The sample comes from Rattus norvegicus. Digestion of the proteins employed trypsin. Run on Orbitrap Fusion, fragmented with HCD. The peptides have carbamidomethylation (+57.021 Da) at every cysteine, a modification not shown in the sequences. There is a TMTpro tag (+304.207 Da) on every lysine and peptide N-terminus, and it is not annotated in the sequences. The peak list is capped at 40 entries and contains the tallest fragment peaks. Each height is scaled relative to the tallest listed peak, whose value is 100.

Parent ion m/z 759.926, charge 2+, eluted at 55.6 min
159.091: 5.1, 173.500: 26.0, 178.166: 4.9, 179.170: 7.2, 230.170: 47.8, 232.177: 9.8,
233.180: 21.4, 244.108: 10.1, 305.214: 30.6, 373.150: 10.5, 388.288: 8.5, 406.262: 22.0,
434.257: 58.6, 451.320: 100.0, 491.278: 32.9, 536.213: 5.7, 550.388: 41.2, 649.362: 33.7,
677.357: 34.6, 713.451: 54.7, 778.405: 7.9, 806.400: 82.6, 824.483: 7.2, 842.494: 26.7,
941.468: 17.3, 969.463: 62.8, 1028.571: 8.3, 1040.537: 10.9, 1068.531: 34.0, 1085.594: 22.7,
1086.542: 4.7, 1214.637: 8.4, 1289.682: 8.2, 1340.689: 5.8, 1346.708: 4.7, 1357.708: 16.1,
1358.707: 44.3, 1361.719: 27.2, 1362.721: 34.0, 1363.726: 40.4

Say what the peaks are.
451.320 [y1 +K], 550.388 [y2 +V], 713.451 [y3 +Y], 842.494 [y4 +E], 1028.571 [y5 +W], 1085.594 [y6 +G], 434.257 [b1 +E], 491.278 [b2 +G], 677.357 [b3 +W], 806.400 [b4 +E], 969.463 [b5 +Y], 1068.531 [b6 +V], 824.483 [y4-H2O], 406.262 [a1], 649.362 [a3], 778.405 [a4], 941.468 [a5], 1040.537 [a6], 244.108 [int. GW], 373.150 [int. GWE], 536.213 [int. GWEY], 159.091 [imm. W], 305.214 [intact tag]

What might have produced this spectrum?
EGWEYVK [firm, 99%]

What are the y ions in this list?
y1, y2, y3, y4, y5 and y6.

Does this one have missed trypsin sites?
It has none.